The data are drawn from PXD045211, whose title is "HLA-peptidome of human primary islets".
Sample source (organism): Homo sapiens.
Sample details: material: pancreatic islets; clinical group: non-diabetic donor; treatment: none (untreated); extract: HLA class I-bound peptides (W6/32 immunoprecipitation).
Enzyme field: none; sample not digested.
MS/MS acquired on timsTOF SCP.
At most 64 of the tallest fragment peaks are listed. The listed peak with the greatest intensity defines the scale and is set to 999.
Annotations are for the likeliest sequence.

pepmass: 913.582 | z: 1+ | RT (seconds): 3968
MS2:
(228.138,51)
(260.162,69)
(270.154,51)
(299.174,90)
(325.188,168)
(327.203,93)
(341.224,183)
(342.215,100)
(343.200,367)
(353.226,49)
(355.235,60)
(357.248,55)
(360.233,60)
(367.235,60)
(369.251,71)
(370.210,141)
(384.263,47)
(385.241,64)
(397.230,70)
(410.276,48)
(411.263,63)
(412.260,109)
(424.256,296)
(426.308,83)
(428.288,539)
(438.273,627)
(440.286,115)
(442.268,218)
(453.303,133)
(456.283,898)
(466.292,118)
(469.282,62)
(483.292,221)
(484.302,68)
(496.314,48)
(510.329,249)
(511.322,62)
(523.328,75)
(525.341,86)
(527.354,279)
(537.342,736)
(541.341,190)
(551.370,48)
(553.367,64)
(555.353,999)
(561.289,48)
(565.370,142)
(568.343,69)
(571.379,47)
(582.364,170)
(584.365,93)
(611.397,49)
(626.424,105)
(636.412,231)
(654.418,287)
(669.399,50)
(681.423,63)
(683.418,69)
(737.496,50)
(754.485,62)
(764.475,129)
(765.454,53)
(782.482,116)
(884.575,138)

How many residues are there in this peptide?
Number of residues: 9.

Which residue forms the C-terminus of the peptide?
L/I (leucine or isoleucine).

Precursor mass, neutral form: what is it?
A neutral mass of 912.575 Da follows from (m/z − 1.00728) × 1.

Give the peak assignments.
ion	m/z
VQ internal	228.138
y2	260.162
b4-H2O	325.188
VVQ internal	327.203
y3-H2O	341.224
b4	343.200
LAGL internal	355.235
GLVV internal	369.251
a5	428.288
b5-H2O	438.273
y4-H2O	440.286
b5	456.283
a6	527.354
b6-H2O	537.342
b6	555.353
y5	571.379
a7	626.424
b7-H2O	636.412
b7	654.418
a8	754.485
b8-H2O	764.475
b8-NH3	765.454
b8	782.482

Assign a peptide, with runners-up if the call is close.
- TLAGLVVQL | 0.99

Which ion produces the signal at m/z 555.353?
Ion: b6. m/z: 555.353. Corresponds to the first 6 residues (TLAGLV), charge 1+.